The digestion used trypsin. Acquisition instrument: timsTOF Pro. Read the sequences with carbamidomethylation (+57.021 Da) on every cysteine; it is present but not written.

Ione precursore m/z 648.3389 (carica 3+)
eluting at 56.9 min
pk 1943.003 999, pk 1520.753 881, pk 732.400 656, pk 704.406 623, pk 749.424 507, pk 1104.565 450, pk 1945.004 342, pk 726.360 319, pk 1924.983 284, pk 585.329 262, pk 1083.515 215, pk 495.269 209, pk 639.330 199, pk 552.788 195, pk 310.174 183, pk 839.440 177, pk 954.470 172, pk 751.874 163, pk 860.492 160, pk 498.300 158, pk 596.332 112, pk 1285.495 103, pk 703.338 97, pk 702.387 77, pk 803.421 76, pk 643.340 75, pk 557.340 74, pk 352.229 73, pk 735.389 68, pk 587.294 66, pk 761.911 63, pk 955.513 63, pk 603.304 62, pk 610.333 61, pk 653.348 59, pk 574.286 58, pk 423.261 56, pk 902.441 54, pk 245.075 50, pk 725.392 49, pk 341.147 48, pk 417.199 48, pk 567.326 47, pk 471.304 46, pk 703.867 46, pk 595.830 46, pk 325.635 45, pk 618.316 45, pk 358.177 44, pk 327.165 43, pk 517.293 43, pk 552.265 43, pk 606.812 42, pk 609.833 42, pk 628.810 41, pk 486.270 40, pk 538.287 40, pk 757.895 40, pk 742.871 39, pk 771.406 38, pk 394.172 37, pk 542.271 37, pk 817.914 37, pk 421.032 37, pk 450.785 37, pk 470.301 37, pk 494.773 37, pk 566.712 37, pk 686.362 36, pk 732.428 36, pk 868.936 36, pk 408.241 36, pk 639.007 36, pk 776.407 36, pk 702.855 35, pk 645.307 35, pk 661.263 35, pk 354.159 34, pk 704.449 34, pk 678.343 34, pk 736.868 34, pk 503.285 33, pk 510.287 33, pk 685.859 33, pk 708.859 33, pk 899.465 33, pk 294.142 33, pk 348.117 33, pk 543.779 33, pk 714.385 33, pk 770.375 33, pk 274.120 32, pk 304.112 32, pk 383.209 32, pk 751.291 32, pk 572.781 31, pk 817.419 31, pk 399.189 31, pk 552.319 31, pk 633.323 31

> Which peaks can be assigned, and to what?
1943.003 (precursor) | 1520.753 (b13) | 732.400 (b6) | 704.406 (a6) | 1104.565 (b9) | 726.360 (y6) | 585.329 (b5) | 1083.515 (y9) | 495.269 (b8^2) | 639.330 (y5) | 552.788 (b9^2) | 310.174 (y2) | 839.440 (y7) | 954.470 (y8) | 751.874 (b13-H2O^2) | 860.492 (b7) | 498.300 (b4) | 557.340 (a5) | 352.229 (b3-NH3) | 423.261 (y3) | 245.075 (int ED) | 567.326 (b5-H2O) | 486.270 (b8-H2O^2) | 538.287 (y4) | 817.914 (b14^2 M+1) | 543.779 (b9-H2O^2) | 714.385 (b6-H2O) | 304.112 (int STD) | 817.419 (b14^2)

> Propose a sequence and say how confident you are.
{"VRLESFKEDLSTDIYK": "confident, 99%"}